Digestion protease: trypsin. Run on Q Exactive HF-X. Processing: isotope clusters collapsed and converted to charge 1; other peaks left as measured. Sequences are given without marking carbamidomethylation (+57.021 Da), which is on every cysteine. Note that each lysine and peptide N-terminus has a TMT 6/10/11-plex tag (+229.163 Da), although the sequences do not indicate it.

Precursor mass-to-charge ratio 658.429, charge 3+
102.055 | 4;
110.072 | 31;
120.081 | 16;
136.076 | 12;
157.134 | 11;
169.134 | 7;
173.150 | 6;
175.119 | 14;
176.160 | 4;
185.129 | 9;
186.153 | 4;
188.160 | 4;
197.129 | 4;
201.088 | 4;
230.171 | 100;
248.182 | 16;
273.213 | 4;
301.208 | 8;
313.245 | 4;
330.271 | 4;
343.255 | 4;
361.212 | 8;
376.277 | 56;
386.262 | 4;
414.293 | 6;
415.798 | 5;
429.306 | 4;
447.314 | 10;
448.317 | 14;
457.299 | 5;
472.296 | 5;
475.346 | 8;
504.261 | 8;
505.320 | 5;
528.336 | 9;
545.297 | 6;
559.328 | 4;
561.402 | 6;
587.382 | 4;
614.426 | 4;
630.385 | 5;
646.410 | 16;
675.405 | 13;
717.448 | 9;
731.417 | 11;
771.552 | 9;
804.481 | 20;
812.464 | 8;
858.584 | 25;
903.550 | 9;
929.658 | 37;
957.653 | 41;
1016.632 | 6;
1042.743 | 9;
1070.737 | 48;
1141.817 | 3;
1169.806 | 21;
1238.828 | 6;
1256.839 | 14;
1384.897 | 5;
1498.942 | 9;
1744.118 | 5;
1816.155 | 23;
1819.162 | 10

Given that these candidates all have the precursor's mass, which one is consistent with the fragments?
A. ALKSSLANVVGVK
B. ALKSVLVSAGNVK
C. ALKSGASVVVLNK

B fits best. For the b and y ions, the match counts are 7 for A, 17 for B and 5 for C.

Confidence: firm, 99%
Annotated peaks:
ion	m/z
whole tag	230.171
a(1)	273.213
b(1)	301.208
y(1)	376.277
b(2)	414.293
y(2)	475.346
y(4)	646.410
y(5)	717.448
b(3)	771.552
y(6)	804.481
b(4)	858.584
y(7)	903.550
a(5)	929.658
b(5)	957.653
y(8)	1016.632
a(6)	1042.743
b(6)	1070.737
a(7)	1141.817
b(7)	1169.806
b(8)-H2O	1238.828
b(8)	1256.839
b(10)	1384.897
b(11)	1498.942